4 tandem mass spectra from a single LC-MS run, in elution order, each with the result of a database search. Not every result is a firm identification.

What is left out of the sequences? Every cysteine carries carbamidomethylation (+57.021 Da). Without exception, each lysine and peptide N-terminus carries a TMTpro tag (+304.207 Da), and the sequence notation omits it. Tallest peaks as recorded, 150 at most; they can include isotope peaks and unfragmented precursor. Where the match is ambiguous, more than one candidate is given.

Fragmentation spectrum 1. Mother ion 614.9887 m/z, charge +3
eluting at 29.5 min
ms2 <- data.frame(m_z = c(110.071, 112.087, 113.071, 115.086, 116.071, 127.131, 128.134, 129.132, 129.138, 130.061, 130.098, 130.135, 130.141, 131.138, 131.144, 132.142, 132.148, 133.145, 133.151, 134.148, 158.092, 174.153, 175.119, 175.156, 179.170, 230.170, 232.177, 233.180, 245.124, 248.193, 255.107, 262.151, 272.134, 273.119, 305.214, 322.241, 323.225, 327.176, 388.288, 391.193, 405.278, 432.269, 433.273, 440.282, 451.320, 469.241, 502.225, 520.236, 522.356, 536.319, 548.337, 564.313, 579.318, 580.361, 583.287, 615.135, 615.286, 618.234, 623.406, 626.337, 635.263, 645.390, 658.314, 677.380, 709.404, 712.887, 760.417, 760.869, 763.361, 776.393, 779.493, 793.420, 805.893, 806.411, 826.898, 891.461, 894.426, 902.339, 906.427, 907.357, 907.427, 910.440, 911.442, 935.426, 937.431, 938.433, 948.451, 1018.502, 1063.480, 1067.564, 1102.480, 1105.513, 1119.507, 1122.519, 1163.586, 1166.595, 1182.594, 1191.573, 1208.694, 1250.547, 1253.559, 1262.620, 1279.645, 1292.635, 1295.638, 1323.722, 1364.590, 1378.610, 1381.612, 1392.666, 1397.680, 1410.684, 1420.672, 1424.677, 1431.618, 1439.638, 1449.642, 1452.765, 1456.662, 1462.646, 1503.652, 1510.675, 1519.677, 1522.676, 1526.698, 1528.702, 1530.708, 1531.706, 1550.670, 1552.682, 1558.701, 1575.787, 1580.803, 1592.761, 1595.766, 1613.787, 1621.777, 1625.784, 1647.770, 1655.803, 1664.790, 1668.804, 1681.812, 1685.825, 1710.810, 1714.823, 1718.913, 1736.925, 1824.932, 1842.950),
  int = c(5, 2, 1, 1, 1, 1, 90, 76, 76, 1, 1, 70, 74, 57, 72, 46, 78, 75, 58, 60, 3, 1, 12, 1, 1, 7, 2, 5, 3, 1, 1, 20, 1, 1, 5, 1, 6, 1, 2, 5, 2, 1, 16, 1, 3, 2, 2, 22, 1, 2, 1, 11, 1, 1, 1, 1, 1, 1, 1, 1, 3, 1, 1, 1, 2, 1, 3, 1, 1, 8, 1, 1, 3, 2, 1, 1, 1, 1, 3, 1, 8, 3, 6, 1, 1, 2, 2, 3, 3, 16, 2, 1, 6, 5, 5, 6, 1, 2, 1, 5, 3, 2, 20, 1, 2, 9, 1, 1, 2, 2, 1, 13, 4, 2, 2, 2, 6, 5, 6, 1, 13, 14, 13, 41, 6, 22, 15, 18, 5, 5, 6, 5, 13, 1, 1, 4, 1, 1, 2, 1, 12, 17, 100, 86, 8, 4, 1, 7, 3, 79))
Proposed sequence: QMPDKDEESR
Estimated confidence: near certain, 99%
Modified residues: only the fixed ones
Neutral mass: 1841.944 Da
Termini: one end was not made by the enzyme
Matched peaks:
128.13 reporter
1842.95 precursor
132.15 reporter
129.13 reporter
129.14 reporter
133.15 reporter
130.14 reporter
131.14 reporter
130.14 reporter
134.15 reporter
133.15 reporter
131.14 reporter
132.14 reporter
520.24 y4
262.15 y2
1279.65 y8
1067.56 y6
433.27 b1
1410.68 y9
175.12 y1
564.31 b2
1323.72 b6
776.39 b4
1452.77 b7
305.21 intact tag
391.19 y3
158.09 y1-NH3
1018.50 PDKDEE internal
760.42 PDKD internal
245.12 y2-NH3
635.26 y5
1392.67 y9-H2O
405.28 a1
1262.62 y8-NH3
112.09 Imm-R-NH3
502.23 y4-H2O
536.32 a2
1208.69 b5
127.13 reporter
1182.59 y7
645.39 PDK internal
618.23 y5-NH3
677.38 KDE internal
583.29 y7-NH3++

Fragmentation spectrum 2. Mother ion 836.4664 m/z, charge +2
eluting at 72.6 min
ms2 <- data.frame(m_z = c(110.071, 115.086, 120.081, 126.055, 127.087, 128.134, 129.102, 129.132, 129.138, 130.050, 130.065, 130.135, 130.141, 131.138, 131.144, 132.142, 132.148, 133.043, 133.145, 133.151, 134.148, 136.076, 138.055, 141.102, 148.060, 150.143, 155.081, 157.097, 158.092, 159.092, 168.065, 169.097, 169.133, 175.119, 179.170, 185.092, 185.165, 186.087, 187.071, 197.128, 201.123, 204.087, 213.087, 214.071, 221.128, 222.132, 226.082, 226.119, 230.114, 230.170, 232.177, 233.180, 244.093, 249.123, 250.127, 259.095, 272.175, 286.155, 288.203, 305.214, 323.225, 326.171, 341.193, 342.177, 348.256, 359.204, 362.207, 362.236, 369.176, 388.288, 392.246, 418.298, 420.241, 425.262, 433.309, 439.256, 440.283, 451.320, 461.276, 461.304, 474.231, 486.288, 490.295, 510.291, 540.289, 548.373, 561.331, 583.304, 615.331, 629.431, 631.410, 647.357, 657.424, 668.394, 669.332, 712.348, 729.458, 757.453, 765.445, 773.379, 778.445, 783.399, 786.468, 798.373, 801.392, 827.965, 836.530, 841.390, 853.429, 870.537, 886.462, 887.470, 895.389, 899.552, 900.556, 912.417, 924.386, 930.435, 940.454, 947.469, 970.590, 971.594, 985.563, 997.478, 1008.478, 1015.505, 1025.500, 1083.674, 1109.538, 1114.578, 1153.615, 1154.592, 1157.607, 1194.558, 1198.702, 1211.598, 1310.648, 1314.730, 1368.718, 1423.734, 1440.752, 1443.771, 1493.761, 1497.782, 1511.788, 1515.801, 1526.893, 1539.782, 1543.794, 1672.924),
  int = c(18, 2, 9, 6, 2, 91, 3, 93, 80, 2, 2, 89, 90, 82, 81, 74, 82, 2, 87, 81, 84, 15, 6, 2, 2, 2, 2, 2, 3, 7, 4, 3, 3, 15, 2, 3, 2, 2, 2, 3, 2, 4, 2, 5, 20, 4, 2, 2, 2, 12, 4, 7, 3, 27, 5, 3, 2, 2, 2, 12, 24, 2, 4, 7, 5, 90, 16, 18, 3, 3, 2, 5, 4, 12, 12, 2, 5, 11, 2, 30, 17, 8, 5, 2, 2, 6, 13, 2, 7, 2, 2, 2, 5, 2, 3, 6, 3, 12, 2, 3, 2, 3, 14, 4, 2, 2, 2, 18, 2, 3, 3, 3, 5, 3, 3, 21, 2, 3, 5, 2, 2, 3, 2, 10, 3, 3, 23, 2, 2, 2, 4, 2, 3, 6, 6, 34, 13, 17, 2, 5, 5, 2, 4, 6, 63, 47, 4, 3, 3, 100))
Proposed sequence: GVPVEIALDDPSR
Estimated confidence: near certain, 99%
Modified residues: only the fixed ones
Neutral mass: 1670.918 Da
Termini: one end was not made by the enzyme
Matched peaks:
129.13 reporter
128.13 reporter
359.20 y3
130.14 reporter
130.14 reporter
133.15 reporter
134.15 reporter
132.15 reporter
131.14 reporter
133.15 reporter
131.14 reporter
129.14 reporter
132.14 reporter
461.30 b2
362.24 b1
474.23 y4
175.12 y1
786.47 b5
305.21 intact tag
433.31 a2
342.18 y3-NH3
1198.70 b9
657.42 b4
341.19 y3-H2O
1015.51 y9
887.47 y8 iso1
886.46 y8
773.38 y7
899.55 b6
158.09 y1-NH3
326.17 PVE internal
970.59 b7
510.29 PVEIA internal
439.26 PVEI internal
1083.67 b8
1114.58 y10
629.43 a4

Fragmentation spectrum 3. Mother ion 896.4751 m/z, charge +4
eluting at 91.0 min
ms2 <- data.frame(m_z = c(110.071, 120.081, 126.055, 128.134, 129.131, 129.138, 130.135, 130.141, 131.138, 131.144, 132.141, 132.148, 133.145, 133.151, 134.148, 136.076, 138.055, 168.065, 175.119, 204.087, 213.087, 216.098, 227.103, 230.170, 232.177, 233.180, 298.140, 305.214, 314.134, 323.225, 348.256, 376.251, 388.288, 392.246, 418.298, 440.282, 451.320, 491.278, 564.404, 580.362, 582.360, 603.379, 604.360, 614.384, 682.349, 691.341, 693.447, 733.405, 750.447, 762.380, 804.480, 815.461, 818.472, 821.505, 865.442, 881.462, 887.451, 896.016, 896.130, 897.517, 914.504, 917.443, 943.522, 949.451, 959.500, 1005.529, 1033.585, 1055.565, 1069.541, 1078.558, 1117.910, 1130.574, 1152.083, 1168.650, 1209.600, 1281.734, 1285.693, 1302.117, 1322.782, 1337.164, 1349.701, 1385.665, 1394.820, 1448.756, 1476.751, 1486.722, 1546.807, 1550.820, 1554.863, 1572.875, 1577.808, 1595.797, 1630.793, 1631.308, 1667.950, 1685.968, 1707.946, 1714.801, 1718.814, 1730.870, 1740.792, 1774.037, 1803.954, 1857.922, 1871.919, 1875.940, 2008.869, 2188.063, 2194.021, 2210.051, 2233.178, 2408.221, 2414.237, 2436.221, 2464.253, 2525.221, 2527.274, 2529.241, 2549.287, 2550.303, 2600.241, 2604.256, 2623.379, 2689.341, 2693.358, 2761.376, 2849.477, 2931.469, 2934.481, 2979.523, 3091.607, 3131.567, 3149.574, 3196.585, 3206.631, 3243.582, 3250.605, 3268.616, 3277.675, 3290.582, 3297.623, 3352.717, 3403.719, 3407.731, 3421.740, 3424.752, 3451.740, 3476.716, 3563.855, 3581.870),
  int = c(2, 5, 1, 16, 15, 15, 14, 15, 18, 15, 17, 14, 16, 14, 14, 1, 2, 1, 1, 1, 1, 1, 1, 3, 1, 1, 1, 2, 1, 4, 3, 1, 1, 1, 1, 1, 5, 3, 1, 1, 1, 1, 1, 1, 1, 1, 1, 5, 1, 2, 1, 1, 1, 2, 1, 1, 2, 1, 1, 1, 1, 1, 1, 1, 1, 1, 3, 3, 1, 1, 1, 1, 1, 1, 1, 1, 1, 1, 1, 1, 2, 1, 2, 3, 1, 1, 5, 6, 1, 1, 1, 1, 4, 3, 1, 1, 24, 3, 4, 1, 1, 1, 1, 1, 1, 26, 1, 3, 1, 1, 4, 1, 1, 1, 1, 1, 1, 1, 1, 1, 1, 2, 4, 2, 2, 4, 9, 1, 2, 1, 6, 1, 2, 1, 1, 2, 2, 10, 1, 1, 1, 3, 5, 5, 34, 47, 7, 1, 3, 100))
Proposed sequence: ADLEPESFRPNLSDPSELLLPDQIEK with a sodium ion in place of a proton (+21.982 Da); the site is not settled
Estimated confidence: toss-up, 40%
Neutral mass: 3581.871 Da
Matched peaks:
1875.94 b14
1707.95 y12
131.14 reporter
132.14 reporter
133.15 reporter
128.13 reporter
130.14 reporter
129.13 reporter
129.14 reporter
131.14 reporter
132.15 reporter
130.14 reporter
133.15 reporter
134.15 reporter
733.41 b4
120.08 Imm-F
451.32 y1
1546.81 y24++
1055.57 y6
348.26 a1
491.28 b2
305.21 intact tag
821.51 y4
1394.82 y9
1349.70 b9
959.50 b6
580.36 y2
376.25 b1
1857.92 b14-H2O
604.36 b3
1168.65 y7
693.45 y3
1595.80 y25-NH3++
1281.73 y8
314.13 PES internal
804.48 y4-NH3

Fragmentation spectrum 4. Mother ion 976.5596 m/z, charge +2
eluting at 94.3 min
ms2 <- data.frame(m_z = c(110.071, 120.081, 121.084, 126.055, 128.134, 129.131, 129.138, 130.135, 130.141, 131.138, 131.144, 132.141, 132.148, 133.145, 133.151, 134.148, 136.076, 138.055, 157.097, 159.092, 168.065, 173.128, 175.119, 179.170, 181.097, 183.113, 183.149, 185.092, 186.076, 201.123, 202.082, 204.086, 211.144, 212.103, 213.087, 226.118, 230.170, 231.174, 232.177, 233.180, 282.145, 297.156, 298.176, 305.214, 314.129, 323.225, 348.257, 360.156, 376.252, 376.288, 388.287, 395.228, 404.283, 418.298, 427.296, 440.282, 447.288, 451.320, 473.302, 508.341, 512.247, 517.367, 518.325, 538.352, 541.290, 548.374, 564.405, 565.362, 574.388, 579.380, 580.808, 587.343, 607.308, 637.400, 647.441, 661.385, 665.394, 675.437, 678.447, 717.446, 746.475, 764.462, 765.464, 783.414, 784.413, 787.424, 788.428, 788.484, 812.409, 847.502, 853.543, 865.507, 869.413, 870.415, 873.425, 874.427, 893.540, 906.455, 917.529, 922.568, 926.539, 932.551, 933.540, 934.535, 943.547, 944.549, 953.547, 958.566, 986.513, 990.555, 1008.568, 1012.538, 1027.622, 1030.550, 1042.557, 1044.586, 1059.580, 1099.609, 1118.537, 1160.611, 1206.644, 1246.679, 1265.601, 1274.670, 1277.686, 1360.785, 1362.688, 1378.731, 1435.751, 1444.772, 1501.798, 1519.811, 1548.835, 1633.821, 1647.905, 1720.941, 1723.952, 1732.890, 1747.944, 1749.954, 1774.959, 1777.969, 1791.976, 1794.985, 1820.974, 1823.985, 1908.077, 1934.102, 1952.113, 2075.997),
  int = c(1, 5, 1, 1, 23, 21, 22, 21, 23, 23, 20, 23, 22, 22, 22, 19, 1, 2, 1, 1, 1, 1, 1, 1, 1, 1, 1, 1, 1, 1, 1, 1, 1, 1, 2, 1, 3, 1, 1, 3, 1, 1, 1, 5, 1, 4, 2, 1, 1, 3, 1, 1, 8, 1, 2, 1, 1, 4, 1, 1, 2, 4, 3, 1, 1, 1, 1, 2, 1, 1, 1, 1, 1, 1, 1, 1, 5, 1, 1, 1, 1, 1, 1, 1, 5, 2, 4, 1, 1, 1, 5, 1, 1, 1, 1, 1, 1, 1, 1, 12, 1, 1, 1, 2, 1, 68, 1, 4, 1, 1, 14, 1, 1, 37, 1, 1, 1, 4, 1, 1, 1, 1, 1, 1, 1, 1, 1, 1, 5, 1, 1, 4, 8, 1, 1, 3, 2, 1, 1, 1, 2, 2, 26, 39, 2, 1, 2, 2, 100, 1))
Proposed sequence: VLGTAFDPFLGGK + a sodium ion in place of a proton (+21.982 Da) (site open)
Estimated confidence: very likely, 90%
Source protein: Heat shock protein 105 kDa (Hsph1, Q66HA8)
Neutral mass: 1951.105 Da
Matched peaks:
1952.11 precursor
1030.55 b7
128.13 reporter
130.14 reporter
131.14 reporter
132.14 reporter
133.15 reporter
132.15 reporter
129.14 reporter
133.15 reporter
130.14 reporter
129.13 reporter
131.14 reporter
134.15 reporter
922.57 y6
404.28 b1
1548.84 y12
305.21 intact tag
1435.75 y11
120.08 Imm-F
451.32 y1
517.37 b2
376.29 a1
565.36 y3
1277.69 y9
574.39 b3
1378.73 y10
675.44 b4
746.48 b5
508.34 y2
678.45 y4
1206.64 y8
1059.58 y7
893.54 b6
121.08 Imm-F iso1
1444.77 b11
1042.56 y7-NH3
1274.67 b9
1501.80 b12
647.44 a4
1012.54 b7-H2O
1246.68 a9

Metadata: Species of origin: Rattus norvegicus. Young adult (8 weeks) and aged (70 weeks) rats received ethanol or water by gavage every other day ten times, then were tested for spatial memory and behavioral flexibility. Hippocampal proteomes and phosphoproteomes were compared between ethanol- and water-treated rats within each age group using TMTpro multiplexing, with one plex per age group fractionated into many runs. Recorded for this sample: material: hippocampus; time: aged (70 weeks old at start); tmt mix: ethanol gavage and water gavage rats; fraction: 19. Proteolytic enzyme: trypsin. Run on Q Exactive HF.